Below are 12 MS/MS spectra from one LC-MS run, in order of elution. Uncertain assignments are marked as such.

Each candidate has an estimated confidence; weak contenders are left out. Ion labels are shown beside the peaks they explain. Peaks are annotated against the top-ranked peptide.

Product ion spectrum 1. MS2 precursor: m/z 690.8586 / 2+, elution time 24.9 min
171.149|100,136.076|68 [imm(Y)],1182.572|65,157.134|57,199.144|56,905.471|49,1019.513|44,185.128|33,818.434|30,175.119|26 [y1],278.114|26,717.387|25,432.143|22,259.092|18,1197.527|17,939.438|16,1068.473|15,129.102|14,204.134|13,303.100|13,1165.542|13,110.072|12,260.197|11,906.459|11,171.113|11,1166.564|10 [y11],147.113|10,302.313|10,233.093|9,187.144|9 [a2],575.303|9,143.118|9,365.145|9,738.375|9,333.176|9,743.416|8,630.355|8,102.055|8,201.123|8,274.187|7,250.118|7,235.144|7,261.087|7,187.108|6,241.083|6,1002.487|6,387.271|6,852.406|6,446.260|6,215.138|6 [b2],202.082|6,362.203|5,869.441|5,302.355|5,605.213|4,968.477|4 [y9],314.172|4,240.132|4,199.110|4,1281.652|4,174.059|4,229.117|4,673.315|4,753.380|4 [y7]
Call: TIPTSQSGSALYR, long shot
Probably mixed in: ALEESNYELEGK/2 at m/z 691.33, with 147.113 [y1]; 185.128 [b2]; 204.134 [y2]; 314.172 [b3]; 333.176 [y3]; 446.260 [y4]; 575.303 [y5]; 852.406 [y7]; 939.438 [y8]; 1197.527 [y10]

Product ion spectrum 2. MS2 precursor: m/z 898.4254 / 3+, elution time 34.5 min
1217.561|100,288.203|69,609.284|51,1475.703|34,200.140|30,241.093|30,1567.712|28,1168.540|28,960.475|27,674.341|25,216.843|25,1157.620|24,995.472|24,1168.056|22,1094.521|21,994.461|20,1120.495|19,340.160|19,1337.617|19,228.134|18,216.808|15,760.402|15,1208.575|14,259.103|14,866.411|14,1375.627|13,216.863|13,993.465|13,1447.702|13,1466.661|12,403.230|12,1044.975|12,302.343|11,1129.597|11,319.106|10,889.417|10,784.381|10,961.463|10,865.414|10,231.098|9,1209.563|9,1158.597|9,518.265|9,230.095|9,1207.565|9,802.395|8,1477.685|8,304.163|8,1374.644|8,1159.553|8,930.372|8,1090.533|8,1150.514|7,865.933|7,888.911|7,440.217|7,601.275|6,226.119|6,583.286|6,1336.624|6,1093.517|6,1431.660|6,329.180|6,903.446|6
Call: unidentified

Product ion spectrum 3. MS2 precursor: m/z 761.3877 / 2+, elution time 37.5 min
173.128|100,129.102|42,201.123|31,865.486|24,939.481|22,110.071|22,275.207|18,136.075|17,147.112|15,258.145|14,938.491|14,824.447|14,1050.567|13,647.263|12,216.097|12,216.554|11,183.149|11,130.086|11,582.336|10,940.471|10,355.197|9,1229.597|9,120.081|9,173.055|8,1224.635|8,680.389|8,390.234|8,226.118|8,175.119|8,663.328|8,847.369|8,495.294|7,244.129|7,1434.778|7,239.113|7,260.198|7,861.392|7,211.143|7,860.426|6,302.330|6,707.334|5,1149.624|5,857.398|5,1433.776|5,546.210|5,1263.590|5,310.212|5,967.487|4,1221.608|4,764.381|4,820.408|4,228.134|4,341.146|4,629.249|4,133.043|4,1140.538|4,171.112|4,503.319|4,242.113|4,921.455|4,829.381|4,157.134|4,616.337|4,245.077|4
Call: not identified

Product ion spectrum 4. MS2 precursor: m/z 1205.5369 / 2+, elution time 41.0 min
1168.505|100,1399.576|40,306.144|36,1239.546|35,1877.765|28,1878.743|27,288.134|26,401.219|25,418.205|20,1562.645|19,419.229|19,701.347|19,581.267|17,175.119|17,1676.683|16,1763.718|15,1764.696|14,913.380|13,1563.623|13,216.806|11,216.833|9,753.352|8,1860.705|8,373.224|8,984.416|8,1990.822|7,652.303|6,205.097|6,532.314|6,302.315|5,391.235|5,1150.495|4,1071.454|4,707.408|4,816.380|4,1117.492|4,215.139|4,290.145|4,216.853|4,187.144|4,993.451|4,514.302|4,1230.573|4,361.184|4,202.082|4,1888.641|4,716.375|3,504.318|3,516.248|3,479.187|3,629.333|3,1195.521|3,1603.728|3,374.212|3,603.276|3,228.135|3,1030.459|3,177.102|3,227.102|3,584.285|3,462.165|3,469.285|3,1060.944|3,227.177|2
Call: no peptide assigned

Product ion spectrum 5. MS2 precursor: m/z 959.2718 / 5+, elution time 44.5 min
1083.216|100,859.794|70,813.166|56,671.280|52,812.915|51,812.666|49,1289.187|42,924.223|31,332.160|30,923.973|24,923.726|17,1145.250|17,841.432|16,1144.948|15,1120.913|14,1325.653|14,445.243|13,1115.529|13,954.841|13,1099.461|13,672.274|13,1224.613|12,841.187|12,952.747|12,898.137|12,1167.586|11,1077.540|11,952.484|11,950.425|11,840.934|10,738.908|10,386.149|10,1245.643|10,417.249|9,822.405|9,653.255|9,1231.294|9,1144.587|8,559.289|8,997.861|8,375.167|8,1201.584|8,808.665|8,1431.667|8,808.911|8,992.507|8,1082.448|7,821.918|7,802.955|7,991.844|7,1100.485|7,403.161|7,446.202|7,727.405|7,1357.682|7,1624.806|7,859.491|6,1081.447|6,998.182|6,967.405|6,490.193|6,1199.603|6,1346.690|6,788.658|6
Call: unassigned

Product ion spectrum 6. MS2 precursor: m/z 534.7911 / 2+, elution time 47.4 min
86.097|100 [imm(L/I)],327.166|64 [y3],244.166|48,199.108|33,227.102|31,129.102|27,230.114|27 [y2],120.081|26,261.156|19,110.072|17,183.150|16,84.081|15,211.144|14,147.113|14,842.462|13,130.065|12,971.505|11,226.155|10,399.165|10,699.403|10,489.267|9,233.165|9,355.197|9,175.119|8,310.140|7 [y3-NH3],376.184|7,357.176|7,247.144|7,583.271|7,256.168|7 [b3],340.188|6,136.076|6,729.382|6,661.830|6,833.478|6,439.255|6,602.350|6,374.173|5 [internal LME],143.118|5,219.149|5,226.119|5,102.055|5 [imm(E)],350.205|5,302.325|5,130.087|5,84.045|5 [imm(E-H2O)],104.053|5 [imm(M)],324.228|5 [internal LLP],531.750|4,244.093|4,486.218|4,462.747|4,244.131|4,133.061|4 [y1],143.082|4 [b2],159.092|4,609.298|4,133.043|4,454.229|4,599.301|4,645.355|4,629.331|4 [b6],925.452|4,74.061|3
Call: AALMELLPPN, likely
Probably mixed in: IFHRPIC(cam)PWDLPLLDNK/4 at m/z 534.29, with 147.113 [y1]; 261.156 [y2]; 376.184 [y3]; 489.267 [y4]; 602.350 [y5]; 699.403 [y6]

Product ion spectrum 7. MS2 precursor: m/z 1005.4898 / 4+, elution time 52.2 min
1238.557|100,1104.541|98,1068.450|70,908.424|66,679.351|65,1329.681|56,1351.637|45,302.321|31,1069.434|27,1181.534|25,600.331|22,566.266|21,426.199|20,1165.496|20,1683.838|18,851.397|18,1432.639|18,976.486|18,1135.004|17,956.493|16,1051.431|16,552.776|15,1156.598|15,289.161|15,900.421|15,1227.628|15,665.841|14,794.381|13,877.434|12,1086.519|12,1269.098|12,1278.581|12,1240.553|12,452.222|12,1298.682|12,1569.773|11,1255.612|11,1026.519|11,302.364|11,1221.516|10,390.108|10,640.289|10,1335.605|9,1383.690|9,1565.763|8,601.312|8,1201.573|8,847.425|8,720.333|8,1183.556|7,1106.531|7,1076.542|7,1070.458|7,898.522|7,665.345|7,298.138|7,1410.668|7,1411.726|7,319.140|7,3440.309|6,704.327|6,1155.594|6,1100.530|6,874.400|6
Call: unidentified

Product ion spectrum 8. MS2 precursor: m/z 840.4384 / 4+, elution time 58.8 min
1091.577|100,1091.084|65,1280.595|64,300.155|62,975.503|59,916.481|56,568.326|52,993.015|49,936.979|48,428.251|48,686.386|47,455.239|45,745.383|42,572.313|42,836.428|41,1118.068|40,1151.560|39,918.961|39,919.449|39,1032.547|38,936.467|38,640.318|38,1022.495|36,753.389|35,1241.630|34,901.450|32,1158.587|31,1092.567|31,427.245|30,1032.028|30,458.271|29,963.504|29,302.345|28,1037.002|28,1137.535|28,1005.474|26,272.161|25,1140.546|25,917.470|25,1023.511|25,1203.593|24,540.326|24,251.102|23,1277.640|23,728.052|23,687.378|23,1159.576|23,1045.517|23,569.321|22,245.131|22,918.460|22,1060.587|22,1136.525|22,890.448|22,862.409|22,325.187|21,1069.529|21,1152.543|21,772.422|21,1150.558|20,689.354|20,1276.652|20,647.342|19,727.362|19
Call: no confident match

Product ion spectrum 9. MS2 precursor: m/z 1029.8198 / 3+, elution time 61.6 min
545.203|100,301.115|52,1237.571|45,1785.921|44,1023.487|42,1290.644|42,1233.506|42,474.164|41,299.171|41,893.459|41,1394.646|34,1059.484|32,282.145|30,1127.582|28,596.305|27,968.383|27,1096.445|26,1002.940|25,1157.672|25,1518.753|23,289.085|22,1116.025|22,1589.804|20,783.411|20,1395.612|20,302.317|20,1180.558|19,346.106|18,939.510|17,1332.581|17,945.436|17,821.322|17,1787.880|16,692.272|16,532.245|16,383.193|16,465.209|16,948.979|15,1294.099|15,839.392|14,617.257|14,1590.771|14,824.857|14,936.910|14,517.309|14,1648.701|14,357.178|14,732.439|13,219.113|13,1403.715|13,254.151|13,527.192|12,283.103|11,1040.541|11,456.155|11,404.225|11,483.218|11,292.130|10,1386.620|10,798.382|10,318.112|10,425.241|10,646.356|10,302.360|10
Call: unassigned

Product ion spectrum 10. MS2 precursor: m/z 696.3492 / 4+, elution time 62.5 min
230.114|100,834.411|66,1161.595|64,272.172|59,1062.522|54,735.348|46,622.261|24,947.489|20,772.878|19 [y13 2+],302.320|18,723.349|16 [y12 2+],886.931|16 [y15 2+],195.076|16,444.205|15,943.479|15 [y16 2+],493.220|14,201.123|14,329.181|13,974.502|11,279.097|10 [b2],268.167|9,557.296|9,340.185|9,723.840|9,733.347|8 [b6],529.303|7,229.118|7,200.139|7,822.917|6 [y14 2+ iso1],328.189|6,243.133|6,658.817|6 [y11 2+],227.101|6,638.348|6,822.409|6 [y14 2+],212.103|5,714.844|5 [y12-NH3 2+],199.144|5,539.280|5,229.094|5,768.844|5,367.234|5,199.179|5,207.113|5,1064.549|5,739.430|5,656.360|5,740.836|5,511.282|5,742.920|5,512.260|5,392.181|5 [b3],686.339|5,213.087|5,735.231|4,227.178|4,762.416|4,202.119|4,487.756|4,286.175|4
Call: YDLLNNYIEVVESMTRPHLMSEK via the M+1 peak, very likely
Mods: none
Cleavages seen: 9 of 22
Residues whose order the peaks leave open: Y1-D2, L4-N6, S13-K23
Probably mixed in: TQVDIVLEC(cam)TGR/2 at m/z 695.85, with 230.114 [b2]; 329.181 [b3]; 444.205 [b4]; 493.220 [y4]; 622.261 [y5]; 656.360 [b6]; 834.411 [y7]; 947.489 [y8]; 1062.522 [y9]; 1161.595 [y10]

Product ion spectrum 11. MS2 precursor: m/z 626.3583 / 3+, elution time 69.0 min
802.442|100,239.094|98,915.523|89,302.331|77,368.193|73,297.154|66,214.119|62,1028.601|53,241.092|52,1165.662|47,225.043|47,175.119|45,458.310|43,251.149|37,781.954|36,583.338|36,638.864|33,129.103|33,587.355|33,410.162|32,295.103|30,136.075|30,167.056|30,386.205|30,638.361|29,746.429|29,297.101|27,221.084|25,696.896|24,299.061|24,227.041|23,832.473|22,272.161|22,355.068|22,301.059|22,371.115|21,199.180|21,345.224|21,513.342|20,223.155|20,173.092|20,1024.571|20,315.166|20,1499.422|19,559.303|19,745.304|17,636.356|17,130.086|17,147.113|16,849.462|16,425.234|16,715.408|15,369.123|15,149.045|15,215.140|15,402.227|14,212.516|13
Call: not identified

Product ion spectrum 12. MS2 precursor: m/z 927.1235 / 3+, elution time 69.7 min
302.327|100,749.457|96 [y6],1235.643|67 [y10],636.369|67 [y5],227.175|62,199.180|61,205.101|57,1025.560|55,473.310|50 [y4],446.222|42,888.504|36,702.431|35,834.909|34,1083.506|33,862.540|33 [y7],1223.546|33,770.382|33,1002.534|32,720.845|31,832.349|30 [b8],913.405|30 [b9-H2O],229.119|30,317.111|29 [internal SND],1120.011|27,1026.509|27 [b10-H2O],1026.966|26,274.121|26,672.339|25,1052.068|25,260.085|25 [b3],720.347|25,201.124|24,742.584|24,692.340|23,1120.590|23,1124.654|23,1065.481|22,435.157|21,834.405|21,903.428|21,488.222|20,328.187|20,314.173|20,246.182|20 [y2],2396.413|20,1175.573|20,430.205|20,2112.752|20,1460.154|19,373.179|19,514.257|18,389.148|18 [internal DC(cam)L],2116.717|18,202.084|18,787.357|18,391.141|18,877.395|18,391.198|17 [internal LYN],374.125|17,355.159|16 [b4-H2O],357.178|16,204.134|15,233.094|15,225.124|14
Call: DGSIADC(cam)LVIASNDLDEEILYNLVK, very likely
Mods: carbamidomethylation on C7
Error: -5.3 ppm
Cleavages seen: 8 of 24
Residues whose order the peaks leave open: D1-S3, I4-L8, V9-L15, D16-E18, N22-L23, V24-K25

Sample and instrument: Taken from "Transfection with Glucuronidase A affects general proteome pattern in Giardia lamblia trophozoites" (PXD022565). Origin (species): Giardia duodenalis assemblage B. Experimental condition: strain: WBC6; material: trophozoites; genotype: wild type (untransfected); medium: modified TYI-S-33. The peptides result from digestion with trypsin. Precursors were fragmented using HCD; instrument: Q Exactive HF.